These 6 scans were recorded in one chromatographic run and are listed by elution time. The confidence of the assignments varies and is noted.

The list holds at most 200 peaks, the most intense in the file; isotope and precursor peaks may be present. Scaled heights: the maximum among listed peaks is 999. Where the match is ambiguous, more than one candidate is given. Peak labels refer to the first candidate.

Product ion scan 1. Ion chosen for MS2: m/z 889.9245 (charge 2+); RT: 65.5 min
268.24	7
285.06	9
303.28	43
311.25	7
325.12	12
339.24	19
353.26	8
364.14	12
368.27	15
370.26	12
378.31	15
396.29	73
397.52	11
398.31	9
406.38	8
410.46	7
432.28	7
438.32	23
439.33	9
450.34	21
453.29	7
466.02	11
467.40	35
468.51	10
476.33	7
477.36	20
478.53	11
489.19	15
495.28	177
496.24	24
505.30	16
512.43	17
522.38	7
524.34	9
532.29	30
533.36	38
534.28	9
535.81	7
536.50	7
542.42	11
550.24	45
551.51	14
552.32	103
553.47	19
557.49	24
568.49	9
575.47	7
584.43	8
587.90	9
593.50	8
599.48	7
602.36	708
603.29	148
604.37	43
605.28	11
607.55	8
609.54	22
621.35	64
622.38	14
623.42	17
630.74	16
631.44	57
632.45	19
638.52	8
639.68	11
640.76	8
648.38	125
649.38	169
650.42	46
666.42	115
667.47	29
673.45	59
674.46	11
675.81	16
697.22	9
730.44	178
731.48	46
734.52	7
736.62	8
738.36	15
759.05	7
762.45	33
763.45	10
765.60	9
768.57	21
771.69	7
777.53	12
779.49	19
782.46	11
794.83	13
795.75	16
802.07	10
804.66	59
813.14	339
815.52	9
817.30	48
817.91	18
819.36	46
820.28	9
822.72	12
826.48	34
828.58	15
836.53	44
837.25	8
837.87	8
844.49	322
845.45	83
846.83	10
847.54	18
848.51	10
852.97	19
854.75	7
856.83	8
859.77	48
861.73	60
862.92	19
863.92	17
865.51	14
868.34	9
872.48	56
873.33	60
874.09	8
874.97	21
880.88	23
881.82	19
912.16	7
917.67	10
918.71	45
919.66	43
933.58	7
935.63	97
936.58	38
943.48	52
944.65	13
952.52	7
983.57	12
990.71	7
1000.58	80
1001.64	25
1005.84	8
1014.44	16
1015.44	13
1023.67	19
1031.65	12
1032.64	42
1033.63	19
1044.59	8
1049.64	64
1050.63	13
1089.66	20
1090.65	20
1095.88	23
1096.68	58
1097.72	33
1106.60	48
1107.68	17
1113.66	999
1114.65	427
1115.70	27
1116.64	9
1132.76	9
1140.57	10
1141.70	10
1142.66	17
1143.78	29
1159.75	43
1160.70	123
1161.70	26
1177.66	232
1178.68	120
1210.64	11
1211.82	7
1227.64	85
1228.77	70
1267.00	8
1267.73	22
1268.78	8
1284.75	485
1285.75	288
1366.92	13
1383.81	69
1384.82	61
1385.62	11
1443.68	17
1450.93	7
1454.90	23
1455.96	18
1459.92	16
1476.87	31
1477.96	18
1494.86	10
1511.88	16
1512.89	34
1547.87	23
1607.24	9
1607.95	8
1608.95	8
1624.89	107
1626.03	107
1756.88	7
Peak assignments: 303.28 (y3 +AGR); 602.36 (y6 +P(+15.99)GE); 673.45 (y7 +A); 730.44 (y8 +G); 844.49 (y9 +N); 943.48 (y10 +V); 1000.58 (y11 +G); 1113.66 (y12 +P(+15.99)); 557.49 (y12++); 1227.64 (y13 +N); 1284.75 (y14 +G); 1383.81 (y15 +V); 1454.90 (y16 +A); 1624.89 (y18 +P(+15.99)G); 813.14 (y18++); 396.29 (b5); 495.28 (b6 +V); 552.32 (b7 +G); 666.42 (b8 +N); 836.53 (b10 +P(+15.99)G); 935.63 (b11 +V); 1049.64 (b12 +N); 1106.60 (b13 +G); 1177.66 (b14 +A); 1476.87 (b17 +P(+15.99)GE); 1547.87 (b18 +A); 826.48 (y9-H2O); 1096.68 (y12-NH3); 1267.73 (y14-NH3); 477.36 (b6-H2O); 648.38 (b8-H2O); 649.38 (b8-NH3); 762.45 (b9-NH3); 819.36 (b10-NH3); 1032.64 (b12-NH3); 1159.75 (b14-H2O); 1160.70 (b14-NH3); 467.40 (a6); 496.24 (b6 M+1); 553.47 (b7 M+1); 603.29 (y6 M+1); 650.42 (b8-NH3 M+1); 667.47 (b8 M+1); 674.46 (y7 M+1); 731.48 (y8 M+1); 763.45 (b9-NH3 M+1); 820.28 (b10-NH3 M+1); 845.45 (y9 M+1); 936.58 (b11 M+1); 944.65 (y10 M+1); 1001.64 (y11 M+1); 1033.63 (b12-NH3 M+1); 1050.63 (b12 M+1); 1097.72 (y12-NH3 M+1); 1107.68 (b13 M+1); 1114.65 (y12 M+1); 1161.70 (b14-NH3 M+1); 1178.68 (b14 M+1); 1228.77 (y13 M+1); 1268.78 (y14-NH3 M+1); 1285.75 (y14 M+1); 1384.82 (y15 M+1); 1455.96 (y16 M+1); 1477.96 (b17 M+1); 1626.03 (y18 M+1)
Candidates, best first: {"GPP(+15.99)GAVGNP(+15.99)GVNGAP(+15.99)GEAGR": "70%"}

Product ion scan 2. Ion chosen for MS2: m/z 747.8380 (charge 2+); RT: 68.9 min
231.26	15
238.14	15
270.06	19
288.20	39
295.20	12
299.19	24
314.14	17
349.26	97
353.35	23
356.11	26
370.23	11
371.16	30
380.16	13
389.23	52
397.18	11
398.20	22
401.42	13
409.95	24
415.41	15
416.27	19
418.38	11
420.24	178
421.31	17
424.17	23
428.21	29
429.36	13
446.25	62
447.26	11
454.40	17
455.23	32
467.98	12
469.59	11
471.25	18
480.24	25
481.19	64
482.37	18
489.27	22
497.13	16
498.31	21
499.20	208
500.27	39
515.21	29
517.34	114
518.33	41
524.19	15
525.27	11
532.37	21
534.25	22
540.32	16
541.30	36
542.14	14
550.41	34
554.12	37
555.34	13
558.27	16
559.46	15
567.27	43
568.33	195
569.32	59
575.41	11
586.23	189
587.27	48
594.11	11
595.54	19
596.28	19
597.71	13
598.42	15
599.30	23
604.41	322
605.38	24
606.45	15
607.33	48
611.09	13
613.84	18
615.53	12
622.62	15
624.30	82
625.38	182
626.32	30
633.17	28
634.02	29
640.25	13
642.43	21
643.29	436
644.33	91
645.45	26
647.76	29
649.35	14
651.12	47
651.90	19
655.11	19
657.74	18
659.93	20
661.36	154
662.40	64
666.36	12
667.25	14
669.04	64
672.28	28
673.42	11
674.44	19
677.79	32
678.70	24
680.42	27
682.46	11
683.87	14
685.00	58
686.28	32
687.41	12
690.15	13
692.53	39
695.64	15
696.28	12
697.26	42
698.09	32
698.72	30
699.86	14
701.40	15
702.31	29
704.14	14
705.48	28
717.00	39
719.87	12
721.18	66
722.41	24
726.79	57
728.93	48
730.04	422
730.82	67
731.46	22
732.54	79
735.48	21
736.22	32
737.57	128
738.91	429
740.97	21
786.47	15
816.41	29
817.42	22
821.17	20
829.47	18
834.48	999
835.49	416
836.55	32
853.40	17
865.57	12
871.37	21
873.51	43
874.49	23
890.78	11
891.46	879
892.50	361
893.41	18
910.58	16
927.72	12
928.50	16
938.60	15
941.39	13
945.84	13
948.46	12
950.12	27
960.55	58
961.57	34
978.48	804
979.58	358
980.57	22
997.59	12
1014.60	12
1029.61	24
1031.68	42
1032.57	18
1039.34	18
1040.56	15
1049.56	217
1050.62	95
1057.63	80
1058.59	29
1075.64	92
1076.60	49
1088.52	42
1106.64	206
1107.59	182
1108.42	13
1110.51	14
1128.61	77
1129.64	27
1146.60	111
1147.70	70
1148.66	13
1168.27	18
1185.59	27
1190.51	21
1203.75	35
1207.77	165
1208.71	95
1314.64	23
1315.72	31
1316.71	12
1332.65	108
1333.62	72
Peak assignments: none
Candidates, best first: unknown

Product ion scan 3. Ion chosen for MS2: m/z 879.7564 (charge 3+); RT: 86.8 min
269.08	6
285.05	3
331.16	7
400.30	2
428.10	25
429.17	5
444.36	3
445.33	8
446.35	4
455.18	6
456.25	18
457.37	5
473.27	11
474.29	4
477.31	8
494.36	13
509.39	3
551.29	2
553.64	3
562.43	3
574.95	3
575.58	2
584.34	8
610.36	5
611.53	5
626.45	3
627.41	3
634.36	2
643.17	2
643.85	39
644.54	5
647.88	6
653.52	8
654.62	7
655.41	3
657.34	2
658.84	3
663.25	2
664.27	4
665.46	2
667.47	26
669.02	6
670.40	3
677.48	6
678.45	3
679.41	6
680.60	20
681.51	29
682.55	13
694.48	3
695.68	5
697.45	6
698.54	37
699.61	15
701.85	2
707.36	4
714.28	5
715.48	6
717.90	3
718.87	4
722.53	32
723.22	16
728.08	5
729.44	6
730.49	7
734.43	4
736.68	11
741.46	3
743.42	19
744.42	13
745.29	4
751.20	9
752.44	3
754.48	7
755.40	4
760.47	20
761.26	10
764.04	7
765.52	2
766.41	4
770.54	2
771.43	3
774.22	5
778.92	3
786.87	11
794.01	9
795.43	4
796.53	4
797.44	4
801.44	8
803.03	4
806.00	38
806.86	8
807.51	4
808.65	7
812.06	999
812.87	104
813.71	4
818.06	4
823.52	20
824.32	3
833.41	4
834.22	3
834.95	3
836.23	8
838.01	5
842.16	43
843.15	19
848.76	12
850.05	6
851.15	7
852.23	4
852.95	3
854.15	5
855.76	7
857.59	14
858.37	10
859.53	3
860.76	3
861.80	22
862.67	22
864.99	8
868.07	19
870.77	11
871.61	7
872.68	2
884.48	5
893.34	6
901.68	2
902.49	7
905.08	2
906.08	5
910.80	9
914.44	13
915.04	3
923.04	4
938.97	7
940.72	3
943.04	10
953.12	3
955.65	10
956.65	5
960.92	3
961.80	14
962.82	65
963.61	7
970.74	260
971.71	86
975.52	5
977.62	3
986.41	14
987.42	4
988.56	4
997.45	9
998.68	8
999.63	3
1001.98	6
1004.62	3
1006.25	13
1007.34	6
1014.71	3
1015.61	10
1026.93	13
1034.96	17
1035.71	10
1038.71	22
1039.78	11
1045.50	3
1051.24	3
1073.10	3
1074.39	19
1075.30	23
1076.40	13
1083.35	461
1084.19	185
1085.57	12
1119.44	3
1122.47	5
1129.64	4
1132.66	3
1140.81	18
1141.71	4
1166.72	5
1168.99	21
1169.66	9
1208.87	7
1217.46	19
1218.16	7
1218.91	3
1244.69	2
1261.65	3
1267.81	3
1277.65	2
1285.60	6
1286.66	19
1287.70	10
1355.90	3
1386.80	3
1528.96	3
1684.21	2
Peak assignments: 667.47 (y7); 1038.71 (y12); 842.16 (y19++); 970.74 (y22++ +P(+15.99)GS); 1083.35 (y25++ +PGA); 722.53 (y25+++); 1168.99 (y27++ +GN); 812.06 (y28+++ +P); 698.54 (b8); 806.00 (y28-H2O+++); 699.61 (b8 M+1); 1039.78 (y12 M+1)
Candidates, best first: {"GFPGNPGAP(+15.99)GSPGPAGHQGAVGSP(+15.99)GPAGPR": "25%", "GFPGNPGAP(+15.99)GSP(+15.99)GPAGHQGAVGSPGPAGPR": "5%"}

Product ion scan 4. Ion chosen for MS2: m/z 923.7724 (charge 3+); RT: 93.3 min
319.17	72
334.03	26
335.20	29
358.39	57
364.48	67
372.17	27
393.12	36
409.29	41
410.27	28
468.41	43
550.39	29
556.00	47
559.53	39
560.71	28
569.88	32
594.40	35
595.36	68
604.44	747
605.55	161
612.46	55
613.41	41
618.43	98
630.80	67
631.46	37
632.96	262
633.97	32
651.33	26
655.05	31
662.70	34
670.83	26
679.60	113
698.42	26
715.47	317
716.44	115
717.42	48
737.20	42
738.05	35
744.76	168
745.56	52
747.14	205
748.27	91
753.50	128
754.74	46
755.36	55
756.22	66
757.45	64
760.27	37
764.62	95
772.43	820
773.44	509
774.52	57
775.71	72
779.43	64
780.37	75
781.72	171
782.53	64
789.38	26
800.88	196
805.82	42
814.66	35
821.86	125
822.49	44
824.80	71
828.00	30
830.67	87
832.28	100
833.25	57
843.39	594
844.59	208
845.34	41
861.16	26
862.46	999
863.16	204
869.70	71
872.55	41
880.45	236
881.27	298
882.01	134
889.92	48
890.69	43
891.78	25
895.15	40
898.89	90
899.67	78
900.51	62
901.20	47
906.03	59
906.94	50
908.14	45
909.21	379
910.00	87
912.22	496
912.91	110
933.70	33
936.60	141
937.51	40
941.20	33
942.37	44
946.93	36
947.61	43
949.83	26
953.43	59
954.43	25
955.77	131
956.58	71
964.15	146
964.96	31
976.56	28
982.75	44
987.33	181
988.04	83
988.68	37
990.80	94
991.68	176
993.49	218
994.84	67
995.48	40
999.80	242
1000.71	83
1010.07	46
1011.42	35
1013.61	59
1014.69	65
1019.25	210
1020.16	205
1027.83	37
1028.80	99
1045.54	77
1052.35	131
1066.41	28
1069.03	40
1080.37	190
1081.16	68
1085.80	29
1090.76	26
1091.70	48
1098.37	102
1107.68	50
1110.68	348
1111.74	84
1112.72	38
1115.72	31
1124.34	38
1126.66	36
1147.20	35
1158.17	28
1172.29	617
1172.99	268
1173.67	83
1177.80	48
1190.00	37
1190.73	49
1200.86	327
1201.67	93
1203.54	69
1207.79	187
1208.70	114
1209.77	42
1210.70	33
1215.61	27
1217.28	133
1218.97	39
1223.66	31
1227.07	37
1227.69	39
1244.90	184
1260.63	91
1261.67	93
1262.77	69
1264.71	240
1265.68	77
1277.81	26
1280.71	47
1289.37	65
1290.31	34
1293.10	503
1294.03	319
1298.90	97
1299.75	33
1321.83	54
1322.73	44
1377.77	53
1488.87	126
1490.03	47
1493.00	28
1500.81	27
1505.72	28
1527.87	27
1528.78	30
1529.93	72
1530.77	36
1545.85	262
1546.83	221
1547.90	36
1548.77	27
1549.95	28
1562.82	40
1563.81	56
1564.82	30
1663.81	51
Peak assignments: 319.17 (y3 +SGR); 618.43 (y6 +P(+15.99)GE); 715.47 (y7 +P); 772.43 (y8 +G); 843.39 (y9 +A); 1013.61 (y11 +GL); 1110.68 (y12 +P); 1207.79 (y13 +P); 604.44 (y13++); 1264.71 (y14 +G); 632.96 (y14++); 747.14 (y16++ +PM); 1549.95 (y17 +G); 832.28 (y18++ +P(+15.99)); 880.45 (y19++ +P); 909.21 (y20++ +G); 987.33 (y21++ +R); 1080.37 (y23++ +GE); 1172.29 (y25++ +PS); 1200.86 (y26++ +G); 1293.10 (y28++ +PS); 862.46 (y28+++); 953.43 (b10); 1107.68 (b12 +GP); 1505.72 (b16); 753.50 (b16++); 1562.82 (b17 +G); 830.67 (b18++ +P); 964.15 (b21++ +PGL); 999.80 (b22++ +A); 993.49 (b11-NH3); 1019.25 (b23-H2O++); 1217.28 (b27-H2O++); 1260.63 (b14-NH3 or b28-H2O++); 716.44 (y7 M+1); 773.44 (y8 M+1); 954.43 (b10 M+1); 1111.74 (y12 M+1); 1208.70 (y13 M+1); 1265.68 (y14 M+1)
Candidates, best first: {"QGPSGPSGERGPP(+15.99)GPMGPPGLAGPP(+15.99)GESGR": "70%"}

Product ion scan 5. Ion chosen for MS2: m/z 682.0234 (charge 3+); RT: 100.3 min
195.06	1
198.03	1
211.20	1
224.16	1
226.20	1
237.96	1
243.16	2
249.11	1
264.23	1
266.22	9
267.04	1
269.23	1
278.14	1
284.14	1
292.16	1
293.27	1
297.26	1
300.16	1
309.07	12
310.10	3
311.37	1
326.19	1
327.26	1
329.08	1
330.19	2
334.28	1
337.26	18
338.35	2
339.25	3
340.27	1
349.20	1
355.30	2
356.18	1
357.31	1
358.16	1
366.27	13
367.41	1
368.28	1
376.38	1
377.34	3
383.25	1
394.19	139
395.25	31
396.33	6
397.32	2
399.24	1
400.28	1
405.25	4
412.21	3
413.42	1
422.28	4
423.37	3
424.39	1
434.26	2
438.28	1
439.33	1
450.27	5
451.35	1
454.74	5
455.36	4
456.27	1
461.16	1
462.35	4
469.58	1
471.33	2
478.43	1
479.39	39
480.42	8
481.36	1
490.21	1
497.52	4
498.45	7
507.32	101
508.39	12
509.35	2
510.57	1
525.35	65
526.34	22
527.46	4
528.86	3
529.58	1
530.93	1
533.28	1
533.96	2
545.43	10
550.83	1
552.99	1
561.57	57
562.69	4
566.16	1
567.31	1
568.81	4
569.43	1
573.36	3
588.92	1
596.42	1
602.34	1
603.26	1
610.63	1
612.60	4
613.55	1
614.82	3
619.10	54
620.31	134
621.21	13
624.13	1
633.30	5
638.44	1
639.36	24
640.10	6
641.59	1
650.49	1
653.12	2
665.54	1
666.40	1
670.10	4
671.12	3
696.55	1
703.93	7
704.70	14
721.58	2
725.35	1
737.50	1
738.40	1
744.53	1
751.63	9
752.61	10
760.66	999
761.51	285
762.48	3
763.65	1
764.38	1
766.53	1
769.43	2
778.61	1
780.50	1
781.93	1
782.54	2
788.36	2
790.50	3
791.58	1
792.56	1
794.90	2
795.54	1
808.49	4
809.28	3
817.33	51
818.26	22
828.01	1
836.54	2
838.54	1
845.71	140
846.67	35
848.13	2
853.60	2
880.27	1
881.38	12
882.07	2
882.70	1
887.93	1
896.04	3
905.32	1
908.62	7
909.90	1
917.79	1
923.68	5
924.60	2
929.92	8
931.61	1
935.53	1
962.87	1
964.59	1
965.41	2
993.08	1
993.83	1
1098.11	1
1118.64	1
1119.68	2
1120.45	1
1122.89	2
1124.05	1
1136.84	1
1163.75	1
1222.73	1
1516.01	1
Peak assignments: 561.57 (y12++); 619.10 (y13++ +D); 760.66 (y16++ +P(+15.99)GI); 817.33 (y17++ +L); 845.71 (y18++ +G); 639.36 (y21+++ +GPA); 525.35 (b6); 394.19 (b5-H2O); 507.32 (b6-H2O or y16+++); 620.31 (b7-H2O or y20+++); 395.25 (b5-H2O M+1); 526.34 (b6 M+1)
Candidates, best first: {"EGPAGLP(+15.99)GIDGRP(+15.99)GPIGPAGAR": "30%", "EGPAGLP(+15.99)GIDGRPGPIGP(+15.99)AGAR": "5%"}

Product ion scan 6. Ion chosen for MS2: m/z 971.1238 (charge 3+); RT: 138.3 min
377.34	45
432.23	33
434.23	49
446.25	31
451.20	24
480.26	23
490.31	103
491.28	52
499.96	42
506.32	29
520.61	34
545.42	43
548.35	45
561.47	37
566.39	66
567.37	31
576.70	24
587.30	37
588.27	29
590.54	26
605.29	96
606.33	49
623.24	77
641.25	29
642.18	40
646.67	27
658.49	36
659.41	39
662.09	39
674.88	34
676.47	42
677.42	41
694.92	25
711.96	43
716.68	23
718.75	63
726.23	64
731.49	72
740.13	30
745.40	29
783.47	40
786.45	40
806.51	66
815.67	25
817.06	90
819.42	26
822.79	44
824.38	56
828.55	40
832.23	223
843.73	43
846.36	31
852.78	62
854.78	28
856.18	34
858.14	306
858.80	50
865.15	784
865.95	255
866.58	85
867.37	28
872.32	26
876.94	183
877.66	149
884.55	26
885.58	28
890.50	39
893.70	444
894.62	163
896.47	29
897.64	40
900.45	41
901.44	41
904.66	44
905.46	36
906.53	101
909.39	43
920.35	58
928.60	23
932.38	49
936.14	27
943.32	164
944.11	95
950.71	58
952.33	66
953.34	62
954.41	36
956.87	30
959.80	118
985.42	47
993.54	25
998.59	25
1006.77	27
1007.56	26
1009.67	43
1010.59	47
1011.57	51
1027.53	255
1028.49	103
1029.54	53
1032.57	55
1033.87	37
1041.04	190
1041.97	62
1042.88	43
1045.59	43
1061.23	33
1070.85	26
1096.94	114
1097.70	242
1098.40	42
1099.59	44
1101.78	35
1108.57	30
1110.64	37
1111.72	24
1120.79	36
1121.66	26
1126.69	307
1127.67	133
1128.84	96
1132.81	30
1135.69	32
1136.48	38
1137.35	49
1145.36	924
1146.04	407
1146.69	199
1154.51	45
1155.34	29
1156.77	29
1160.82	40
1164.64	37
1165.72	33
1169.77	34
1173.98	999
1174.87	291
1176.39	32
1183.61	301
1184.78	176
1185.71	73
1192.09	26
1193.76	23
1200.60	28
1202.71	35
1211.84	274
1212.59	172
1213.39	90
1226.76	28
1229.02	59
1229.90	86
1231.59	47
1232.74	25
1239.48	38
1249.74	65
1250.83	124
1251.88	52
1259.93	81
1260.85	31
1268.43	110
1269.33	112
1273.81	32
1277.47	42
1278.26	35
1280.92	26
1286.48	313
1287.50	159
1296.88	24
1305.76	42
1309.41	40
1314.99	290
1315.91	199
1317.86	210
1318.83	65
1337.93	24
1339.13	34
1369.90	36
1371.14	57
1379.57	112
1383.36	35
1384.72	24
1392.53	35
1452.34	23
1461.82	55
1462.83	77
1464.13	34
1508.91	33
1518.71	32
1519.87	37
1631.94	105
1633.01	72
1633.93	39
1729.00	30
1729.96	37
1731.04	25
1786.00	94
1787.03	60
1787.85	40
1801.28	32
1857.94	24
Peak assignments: 377.34 (y3 +VMK); 490.31 (y4 +I); 605.29 (y5 +D); 1249.74 (y10); 1461.82 (y12 +PD); 1518.71 (y13 +G); 1631.94 (y14 +P(+15.99)); 865.15 (y15++ +P); 1786.00 (y16 +G); 893.70 (y16++); 943.32 (y17++ +V); 1096.94 (y20++ +P(+15.99)GH); 1145.36 (y21++ +P); 1173.98 (y22++ +G); 1286.48 (y24++ +PQ); 858.14 (y24+++); 1314.99 (y25++ +G); 876.94 (y25+++); 1379.57 (y26++ +E); 566.39 (b6); 623.24 (b7 +G); 890.50 (b10 +PP(+15.99)G); 1027.53 (b11 +H); 1126.69 (b12 +V); 1183.61 (b13 +G); 832.23 (b18++); 1041.04 (b21++ +EC(+57.02)E); 1097.70 (b22++ +I); 1211.84 (b24++ +LD); 1268.43 (b25++ +I); 1317.86 (b26++ +V); 567.37 (b6 M+1); 1028.49 (b11 M+1); 1127.67 (b12 M+1); 1184.78 (b13 M+1); 1519.87 (y13 M+1); 1633.01 (y14 M+1); 1787.03 (y16 M+1)
Candidates, best first: {"GPEGPQGPP(+15.99)GHVGPP(+15.99)GPDEC(+57.02)EILDIVMK": "65%"}

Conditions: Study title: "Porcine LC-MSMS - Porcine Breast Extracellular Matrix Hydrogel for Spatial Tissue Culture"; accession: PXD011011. This sample is of Sus scrofa domesticus origin. Breast fatty tissue homogenised, defatted, decellularised with Triton X-100 or CHAPSO plus lipase, lyophilised; ECM proteins extracted with NaCl and urea/thiourea gradient, pooled, dialysed; LC-MS/MS on LTQ Orbitrap Elite. Experimental condition: material: decellularized breast fatty tissue extracellular matrix. Enzymatic digestion was performed using trypsin. MS/MS acquired on LTQ Orbitrap Elite. Fragment tolerance: 0.5 m/z.